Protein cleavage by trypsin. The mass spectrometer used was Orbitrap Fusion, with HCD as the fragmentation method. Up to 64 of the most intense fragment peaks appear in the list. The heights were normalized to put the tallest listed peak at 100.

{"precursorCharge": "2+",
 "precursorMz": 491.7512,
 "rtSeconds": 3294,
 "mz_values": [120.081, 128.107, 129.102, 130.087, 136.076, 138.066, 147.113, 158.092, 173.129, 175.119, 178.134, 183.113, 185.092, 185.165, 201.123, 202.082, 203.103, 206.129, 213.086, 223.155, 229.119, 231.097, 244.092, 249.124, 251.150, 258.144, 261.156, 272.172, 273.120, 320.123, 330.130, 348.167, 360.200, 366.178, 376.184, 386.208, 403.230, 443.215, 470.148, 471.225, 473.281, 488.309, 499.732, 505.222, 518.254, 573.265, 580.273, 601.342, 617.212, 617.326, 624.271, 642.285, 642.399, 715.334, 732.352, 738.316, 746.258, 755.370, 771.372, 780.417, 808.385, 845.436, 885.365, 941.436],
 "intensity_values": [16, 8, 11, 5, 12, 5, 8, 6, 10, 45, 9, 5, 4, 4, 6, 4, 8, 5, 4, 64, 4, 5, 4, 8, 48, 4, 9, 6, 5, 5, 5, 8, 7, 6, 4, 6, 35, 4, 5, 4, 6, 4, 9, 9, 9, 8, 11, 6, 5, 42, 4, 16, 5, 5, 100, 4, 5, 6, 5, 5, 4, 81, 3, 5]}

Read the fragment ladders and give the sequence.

The neutral mass of the precursor (m/z 491.7512, 2+) is 981.488 Da.

The y ladder begins at 19.018 (water plus a proton) and is read from the C-terminus:
y1 175.119: +156.101 = R
y3 403.230: +228.111 = perhaps D + L/I, or E + V, or M + P (order unknown)
y4 518.254: +115.024 = D
y5 617.326: +99.072 = V
y6 732.352: +115.026 = D
y7 845.436: +113.084 = L/I
From the final y ion to the whole peptide (MH+): 137.06 = H

b-ion series, N-terminus onward, starting at 1.007 (a proton):
b2 251.150: +250.143 = perhaps H + L/I (order unknown)
b3 366.178: +115.028 = D
b5 580.273: +214.095 = perhaps D + V (order unknown)
b7 808.385: +228.112 = perhaps D + L/I, or E + V, or M + P (order unknown)
Remaining mass between the last b ion and MH+ - H2O: 156.10 = R

Together the steps give HLDVD[228.112 Da]R, with each open stretch written as its mass. Any L could be I.

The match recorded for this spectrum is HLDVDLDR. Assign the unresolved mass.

228.112 Da is LD, whose residues add up to 228.111.
The peptide's calculated mass is 981.488 Da.

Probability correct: 99%
Explained peaks: y(1)-NH3 at 158.092, y(1) at 175.119, int LD-CO at 201.123, a(2) at 223.155, int LD at 229.119, b(2) at 251.150, y(2)-NH3 at 273.120, int DVD at 330.130, b(3)-H2O at 348.167, b(3) at 366.178, y(3) at 403.230, int LDVD at 443.215, y(4) at 518.254, b(5) at 580.273, y(5) at 617.326, y(6) at 732.352, b(7) at 808.385, y(7) at 845.436